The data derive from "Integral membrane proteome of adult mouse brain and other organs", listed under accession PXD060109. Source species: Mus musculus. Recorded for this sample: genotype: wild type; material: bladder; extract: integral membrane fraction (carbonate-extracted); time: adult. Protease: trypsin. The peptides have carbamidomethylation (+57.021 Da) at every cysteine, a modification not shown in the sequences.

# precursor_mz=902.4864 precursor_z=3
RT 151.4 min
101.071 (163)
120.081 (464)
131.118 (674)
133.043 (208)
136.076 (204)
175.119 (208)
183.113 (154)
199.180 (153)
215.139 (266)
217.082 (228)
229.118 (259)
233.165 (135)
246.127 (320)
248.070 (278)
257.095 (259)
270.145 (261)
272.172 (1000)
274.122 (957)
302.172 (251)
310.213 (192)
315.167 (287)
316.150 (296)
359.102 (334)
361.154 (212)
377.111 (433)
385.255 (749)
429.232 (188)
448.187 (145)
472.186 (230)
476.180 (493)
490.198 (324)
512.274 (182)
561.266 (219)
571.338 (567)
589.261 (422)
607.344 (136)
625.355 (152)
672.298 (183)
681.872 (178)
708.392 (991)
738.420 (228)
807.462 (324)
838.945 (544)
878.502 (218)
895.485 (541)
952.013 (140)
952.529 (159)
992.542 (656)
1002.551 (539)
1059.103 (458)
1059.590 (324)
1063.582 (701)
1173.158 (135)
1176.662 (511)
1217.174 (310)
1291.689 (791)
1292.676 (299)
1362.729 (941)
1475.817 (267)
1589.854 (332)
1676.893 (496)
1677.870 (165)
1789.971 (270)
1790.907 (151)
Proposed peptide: ICSEVLTLLSNLADLANAVHWLPR
Assignment confidence: almost certain
Modified residues: only the fixed ones
Elemental formula: C121H197N33O35S
Theoretical neutral mass: 2704.4371 Da
Intensity explained: 77%
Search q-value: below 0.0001
Fragment annotation:
101.071 (163) "unassigned"
120.081 (464) "unassigned"
131.118 (674) "unassigned"
133.043 (208) "imm C(cam)"
136.076 (204) "unassigned"
175.119 (208) "y1"
183.113 (154) "unassigned"
199.180 (153) "unassigned"
215.139 (266) "internal LT"
217.082 (228) "internal SE"
229.118 (259) "internal EV"
233.165 (135) "unassigned"
246.127 (320) "a2"
248.070 (278) "internal CS"
257.095 (259) "unassigned"
270.145 (261) "unassigned"
272.172 (1000) "y2"
274.122 (957) "b2"
302.172 (251) "unassigned"
310.213 (192) "unassigned"
315.167 (287) "internal LSN"
316.150 (296) "internal SEV"
359.102 (334) "internal CSE-H2O"
361.154 (212) "b3"
377.111 (433) "internal CSE"
385.255 (749) "y3"
429.232 (188) "internal SEVL"
448.187 (145) "unassigned"
472.186 (230) "b4-H2O"
476.180 (493) "internal CSEV"
490.198 (324) "b4"
512.274 (182) "unassigned"
561.266 (219) "a5"
571.338 (567) "y4"
589.261 (422) "b5"
607.344 (136) "unassigned"
625.355 (152) "unassigned"
672.298 (183) "unassigned"
681.872 (178) "y12(2+)"
708.392 (991) "y5"
738.420 (228) "y13(2+)"
807.462 (324) "y6"
838.945 (544) "y15(2+)"
878.502 (218) "y7"
895.485 (541) "y16(2+)"
952.013 (140) "unassigned"
952.529 (159) "unassigned"
992.542 (656) "y8"
1002.551 (539) "y18(2+)"
1059.103 (458) "y19(2+)"
1059.590 (324) "unassigned"
1063.582 (701) "y9"
1173.158 (135) "y21(2+)"
1176.662 (511) "y10"
1217.174 (310) "unassigned"
1291.689 (791) "y11"
1292.676 (299) "unassigned"
1362.729 (941) "y12"
1475.817 (267) "y13"
1589.854 (332) "y14"
1676.893 (496) "y15"
1677.870 (165) "unassigned"
1789.971 (270) "y16"
1790.907 (151) "unassigned"